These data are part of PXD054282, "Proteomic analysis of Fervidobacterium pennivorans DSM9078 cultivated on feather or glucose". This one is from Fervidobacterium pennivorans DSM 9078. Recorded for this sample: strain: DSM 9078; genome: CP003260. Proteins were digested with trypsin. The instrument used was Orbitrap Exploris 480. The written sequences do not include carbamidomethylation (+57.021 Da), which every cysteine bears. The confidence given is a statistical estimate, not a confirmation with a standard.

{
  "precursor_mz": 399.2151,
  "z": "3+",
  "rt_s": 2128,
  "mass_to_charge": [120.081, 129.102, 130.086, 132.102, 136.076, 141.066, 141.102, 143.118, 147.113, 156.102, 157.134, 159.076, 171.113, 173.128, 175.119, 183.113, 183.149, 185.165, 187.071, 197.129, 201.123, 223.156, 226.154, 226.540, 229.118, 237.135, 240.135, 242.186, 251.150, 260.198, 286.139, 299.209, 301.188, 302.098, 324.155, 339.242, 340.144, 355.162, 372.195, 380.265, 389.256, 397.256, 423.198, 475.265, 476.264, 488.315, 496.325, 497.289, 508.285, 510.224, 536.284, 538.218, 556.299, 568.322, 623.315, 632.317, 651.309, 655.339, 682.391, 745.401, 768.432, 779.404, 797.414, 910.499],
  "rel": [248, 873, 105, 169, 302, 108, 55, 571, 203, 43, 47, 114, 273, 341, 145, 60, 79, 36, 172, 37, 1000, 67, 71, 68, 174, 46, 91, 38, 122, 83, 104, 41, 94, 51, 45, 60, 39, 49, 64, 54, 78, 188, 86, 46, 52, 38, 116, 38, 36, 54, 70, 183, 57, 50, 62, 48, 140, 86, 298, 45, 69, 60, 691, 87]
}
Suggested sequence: VADIDGEVHIK
Posterior probability: 99%
Calculated monoisotopic mass: 1194.6245 Da; Mass error: -0.8 ppm; Matched intensity: 42%; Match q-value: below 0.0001; Protein: DNA-directed RNA polymerase subunit beta' (rpoC, H9UF08); Protein positions: 189-199; Observed mass: 1194.623 Da; Residues whose order the peaks leave open: V1-A2, G6-E7
Fragment matches:
y1 147.113
y2 260.198
y3 397.256
y4 496.325
y6 682.391
y7 797.414
y8 910.499
b2 171.113
b3 286.139
y1-H2O 129.102
y1-NH3 130.086
y2-H2O 242.186
y7-H2O 779.404
a2 143.118
int(DGE) 302.098
int(GEVH) 423.198